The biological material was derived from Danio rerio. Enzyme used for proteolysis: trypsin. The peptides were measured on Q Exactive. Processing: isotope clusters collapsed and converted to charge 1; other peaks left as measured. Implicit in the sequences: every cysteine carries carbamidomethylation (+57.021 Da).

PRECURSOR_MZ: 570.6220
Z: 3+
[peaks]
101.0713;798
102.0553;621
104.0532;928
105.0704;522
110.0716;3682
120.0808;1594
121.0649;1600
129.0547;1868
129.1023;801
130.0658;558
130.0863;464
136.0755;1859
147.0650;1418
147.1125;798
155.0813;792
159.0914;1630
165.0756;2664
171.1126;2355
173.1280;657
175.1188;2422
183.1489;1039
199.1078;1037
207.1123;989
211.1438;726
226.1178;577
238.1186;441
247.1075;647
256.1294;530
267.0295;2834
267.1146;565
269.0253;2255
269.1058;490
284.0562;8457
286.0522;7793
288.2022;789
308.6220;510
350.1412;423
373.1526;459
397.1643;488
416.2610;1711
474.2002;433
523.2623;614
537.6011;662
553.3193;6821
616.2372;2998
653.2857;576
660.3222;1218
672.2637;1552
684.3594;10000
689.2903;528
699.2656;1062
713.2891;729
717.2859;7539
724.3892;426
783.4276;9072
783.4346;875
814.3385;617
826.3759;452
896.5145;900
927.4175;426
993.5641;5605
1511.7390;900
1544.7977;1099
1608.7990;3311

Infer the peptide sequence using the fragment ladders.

Converting the precursor at m/z 570.6220 (3+) to neutral mass gives 1708.844 Da.

y series, C-terminal end first, starting from the mass of water plus a proton (19.018):
y1 175.1188: +156.1010 = R
y2 288.2022: +113.0834 = L/I
y3 416.2610: +128.0588 = Q
y4 553.3193: +137.0583 = H
y5 684.3594: +131.0401 = M
y6 783.4276: +99.0682 = V
y7 896.5145: +113.0869 = L/I
y8 993.5641: +97.0496 = P
y(n) 1511.7390: +518.1749 = an open gap
y(n) 1608.7990: +97.0600 = P
Spacing between the final y ion and MH+: 101.05 = T

The b ions, taken from the N-terminus, build up from a proton (1.007):
b2 199.1078: +198.1005 = a gap, perhaps P + T
b3 256.1294: +57.0216 = G
b5 474.2002: +218.0708 = a gap, perhaps A + M(+15.99), or M + S
b7 717.2859: +243.0857 = a gap, perhaps D + Q, or E + N, or G + W
b8 814.3385: +97.0526 = P
b9 927.4175: +113.0790 = L/I

From these steps alone: TPG(218.0708 Da)(243.0857 Da)PLVMHQLR. Any L could be I.

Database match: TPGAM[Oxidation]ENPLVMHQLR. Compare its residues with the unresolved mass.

AM[Oxidation] weighs 218.073, for the gap of 218.0708.
EN weighs 243.086, for the gap of 243.0857.
Peptide mass: 1708.839 Da (calculated).

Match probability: 99%
Peak assignments: {"101.0713": "Imm-Q", "102.0553": "Imm-E", "104.0532": "Imm-M", "110.0716": "Imm-H", "155.0813": "int. PG", "171.1126": "a2", "175.1188": "y1", "183.1489": "int. PL-CO", "199.1078": "b2", "211.1438": "int. PL", "226.1178": "int. PGA", "238.1186": "b3-H2O", "256.1294": "b3", "269.1058": "int. MH", "288.2022": "y2", "373.1526": "int. PGAM[Oxidation]", "397.1643": "int. MHQ", "416.2610": "y3", "474.2002": "b5", "553.3193": "y4", "616.2372": "int. PGAM[Oxidation]EN", "653.2857": "b7-CH4SO", "684.3594": "y5", "689.2903": "a7", "717.2859": "b7", "783.4276": "y6", "814.3385": "b8", "896.5145": "y7", "927.4175": "b9", "993.5641": "y8", "1511.7390": "y13", "1544.7977": "y14-CH4SO", "1608.7990": "y14"}